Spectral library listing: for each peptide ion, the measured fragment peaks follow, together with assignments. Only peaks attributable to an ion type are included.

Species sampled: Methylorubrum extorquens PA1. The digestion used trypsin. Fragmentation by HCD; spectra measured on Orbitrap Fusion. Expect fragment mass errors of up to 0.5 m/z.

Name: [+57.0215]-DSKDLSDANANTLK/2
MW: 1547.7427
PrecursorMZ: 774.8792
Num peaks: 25
129.22 100 y1-H2O
147.13 17 y1
259.98 31 b2
361.21 14 y3
457.28 11 y4-H2O
458.26 14 y4-NH3 or y9-H2O++
475.25 11 y4 or a4
485.30 37 b4-H2O
486.33 14 b4-H2O isotope
503.12 54 b4
546.32 11 y5
616.41 23 b5
645.54 77 y12++ or b12++
688.93 88 y13++
731.43 43 y7
766.20 46 precursor-H2O++
818.38 23 b7
846.48 41 y8
933.55 51 y9
934.55 35 y9 isotope
1046.58 27 y10
1047.73 14 y10 isotope
1161.62 84 y11
1162.76 32 y11 isotope
1289.67 11 y12
Confidence: 0.90